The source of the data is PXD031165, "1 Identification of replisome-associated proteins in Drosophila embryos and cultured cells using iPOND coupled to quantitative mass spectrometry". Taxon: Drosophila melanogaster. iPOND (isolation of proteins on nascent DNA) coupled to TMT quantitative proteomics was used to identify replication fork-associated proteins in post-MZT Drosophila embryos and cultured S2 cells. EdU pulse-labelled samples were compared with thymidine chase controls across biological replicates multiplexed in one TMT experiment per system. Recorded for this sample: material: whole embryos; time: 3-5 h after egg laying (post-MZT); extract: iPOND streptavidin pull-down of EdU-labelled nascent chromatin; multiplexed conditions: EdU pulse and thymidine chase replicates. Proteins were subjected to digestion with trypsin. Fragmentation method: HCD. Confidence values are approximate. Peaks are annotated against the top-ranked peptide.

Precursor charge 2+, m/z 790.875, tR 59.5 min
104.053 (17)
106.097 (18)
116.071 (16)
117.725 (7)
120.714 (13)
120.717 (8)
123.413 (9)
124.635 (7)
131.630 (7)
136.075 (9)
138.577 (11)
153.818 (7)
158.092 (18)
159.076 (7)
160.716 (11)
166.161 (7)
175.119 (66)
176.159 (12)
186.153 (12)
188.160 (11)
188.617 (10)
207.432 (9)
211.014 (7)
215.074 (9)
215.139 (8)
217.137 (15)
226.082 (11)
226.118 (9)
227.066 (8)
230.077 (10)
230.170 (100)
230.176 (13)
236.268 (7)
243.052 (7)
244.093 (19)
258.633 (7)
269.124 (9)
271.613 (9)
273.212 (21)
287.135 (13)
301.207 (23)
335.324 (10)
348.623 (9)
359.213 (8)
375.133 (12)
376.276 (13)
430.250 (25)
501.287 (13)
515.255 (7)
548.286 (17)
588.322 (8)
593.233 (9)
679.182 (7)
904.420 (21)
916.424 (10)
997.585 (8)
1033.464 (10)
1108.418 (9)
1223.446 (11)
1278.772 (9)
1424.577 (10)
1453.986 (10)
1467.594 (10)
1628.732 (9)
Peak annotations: immonium M = 104.053 | y(1)-NH3 = 158.092 | y(1) = 175.119 | intact tag = 230.170 | a(1) = 273.212 | y(2)-NH3 = 287.135 | b(1) = 301.207 | int NEM = 375.133 | b(2) = 430.250 | b(3) = 501.287 | y(4) = 548.286 | b(4) = 588.322 | b(7) = 904.420 | b(8) = 1033.464
Sequences that fit:
1. [+229.1629]-AEASSDNEMLER (prob. 0.99)
Modifications: a TMT 6/10/11-plex tag on the N-terminus | Elemental formula: C60[13C]4H106N17[15N]O26S | Calculated mass: 1579.7351 Da | Intensity explained: 43% | Source protein: DNA polymerase alpha catalytic subunit (PolA1, P26019) | Position in protein: 210-221 | Species: Drosophila melanogaster | Precursor neutral mass: 1579.735 Da